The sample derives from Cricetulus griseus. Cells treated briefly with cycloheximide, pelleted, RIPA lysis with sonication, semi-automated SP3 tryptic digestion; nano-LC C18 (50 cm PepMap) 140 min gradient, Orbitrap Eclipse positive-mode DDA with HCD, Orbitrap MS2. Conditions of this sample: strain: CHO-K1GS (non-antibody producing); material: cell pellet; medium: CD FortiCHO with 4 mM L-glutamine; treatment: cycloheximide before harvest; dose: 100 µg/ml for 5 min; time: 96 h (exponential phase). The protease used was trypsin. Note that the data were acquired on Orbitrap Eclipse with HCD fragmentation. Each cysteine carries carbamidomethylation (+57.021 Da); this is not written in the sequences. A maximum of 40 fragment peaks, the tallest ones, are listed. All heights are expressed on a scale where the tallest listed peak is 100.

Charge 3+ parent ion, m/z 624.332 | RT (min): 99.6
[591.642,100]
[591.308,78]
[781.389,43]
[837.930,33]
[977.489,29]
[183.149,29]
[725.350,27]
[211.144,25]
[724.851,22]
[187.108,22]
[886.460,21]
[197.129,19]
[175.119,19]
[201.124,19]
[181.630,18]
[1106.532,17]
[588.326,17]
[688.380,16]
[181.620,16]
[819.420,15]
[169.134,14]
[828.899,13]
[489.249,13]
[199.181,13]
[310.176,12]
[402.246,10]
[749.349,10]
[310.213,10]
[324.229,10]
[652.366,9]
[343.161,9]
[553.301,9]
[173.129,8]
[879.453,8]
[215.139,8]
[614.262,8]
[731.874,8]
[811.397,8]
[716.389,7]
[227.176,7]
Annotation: 310.176 = y2 +YK, 688.380 = y5 +HQL, 819.420 = y6 +M, 977.489 = y8 +SA, 489.249 = y8 2+, 1106.532 = y9 +E, 781.389 = y13 2+, 837.930 = y14 2+ +L, 886.460 = y15 2+ +P, 591.308 = y15 3+, 197.129 = b2 +VP, 310.213 = b3 +L, 652.366 = b6 +IND, 169.134 = a2, 324.229 = int. PLI, 343.161 = int. IND, 553.301 = int. PLIND, 591.642 = y15 3+ 13C
Candidate peptides:
* VPLINDLESAMHQLYK	99%
Matched intensity: 59%; Neutral mass: 1869.974 Da; Order taken from the database: I4-D6, S9-A10, H12-L14, Y15-K16
Likely also present: DVPGSFTSEAYQWLNR (3+), giving 175.119 = y1, 402.246 = y3, 588.326 = y4, 716.389 = y5, 879.453 = y6